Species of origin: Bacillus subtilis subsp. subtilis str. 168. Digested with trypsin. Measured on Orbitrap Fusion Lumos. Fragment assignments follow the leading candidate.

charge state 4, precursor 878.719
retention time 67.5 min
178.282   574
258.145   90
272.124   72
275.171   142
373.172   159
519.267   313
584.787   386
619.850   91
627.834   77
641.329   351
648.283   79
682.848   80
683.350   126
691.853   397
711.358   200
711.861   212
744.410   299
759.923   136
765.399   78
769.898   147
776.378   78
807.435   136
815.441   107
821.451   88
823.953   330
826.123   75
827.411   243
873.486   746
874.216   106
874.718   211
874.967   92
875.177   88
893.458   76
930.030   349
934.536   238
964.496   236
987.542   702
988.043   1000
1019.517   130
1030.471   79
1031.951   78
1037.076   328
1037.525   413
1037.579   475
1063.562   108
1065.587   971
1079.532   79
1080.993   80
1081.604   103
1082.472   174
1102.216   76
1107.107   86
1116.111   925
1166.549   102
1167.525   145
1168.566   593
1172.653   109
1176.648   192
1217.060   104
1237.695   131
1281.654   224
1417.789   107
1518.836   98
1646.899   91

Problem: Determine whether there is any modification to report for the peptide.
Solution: No.

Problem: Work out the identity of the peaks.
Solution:
y7: 765.399
y8 +Q: 893.458
y9 +A: 964.496
y10 +V: 1063.562
y11 +L: 1176.648
y13 +QI: 1417.789
y14 +T: 1518.836
y14^2: 759.923
y15 +Q: 1646.899
y15^2: 823.953
y16^2 +V: 873.486
y17^2 +I: 930.030
y18^2 +D: 987.542
y19^2 +V: 1037.076
y20^2 +G: 1065.587
y21^2 +T: 1116.111
y21^3: 744.410
y22^2 +I: 1172.653
b7: 807.435
b9 +TE: 1037.525
b9^2: 519.267
b10 +M: 1168.566
b10^2: 584.787
b11 +I: 1281.654
b11^2: 641.329
b12^2 +T: 691.853
b14^2 +GV: 769.898
b15^2 +D: 827.411
y15-NH3^2: 815.441
y21-H2O^2: 1107.107
b9-H2O: 1019.517
b12-H2O^2: 682.848
b13-H2O^2: 711.358
precursor-H2O^4: 874.216
int(TGV): 258.145
int(GVD): 272.124
int(TGVD): 373.172
b12-H2O^2 iso1: 683.350
b13-H2O^2 iso1: 711.861
y18^2 iso1: 988.043
y19^2 iso1: 1037.579

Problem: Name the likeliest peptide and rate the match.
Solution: VQVEHTITEMITGVDIVQTQILVAQGHSLHSK
Confidence: 99%
Alternatives: none found

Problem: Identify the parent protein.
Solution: Pyruvate carboxylase (pyc, Q9KWU4), residues 297 to 328.

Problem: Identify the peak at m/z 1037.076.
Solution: What appears at m/z 1037.076 is y19^2, namely the last 19 residues (VDIVQTQILVAQGHSLHSK), charge 2+.

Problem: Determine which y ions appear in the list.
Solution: y7, y8, y9, y10, y11, y13, y14, y15, y16, y17, y18, y19, y20, y21 and y22.

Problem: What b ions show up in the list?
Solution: b7, b9, b10, b11, b12, b14 and b15.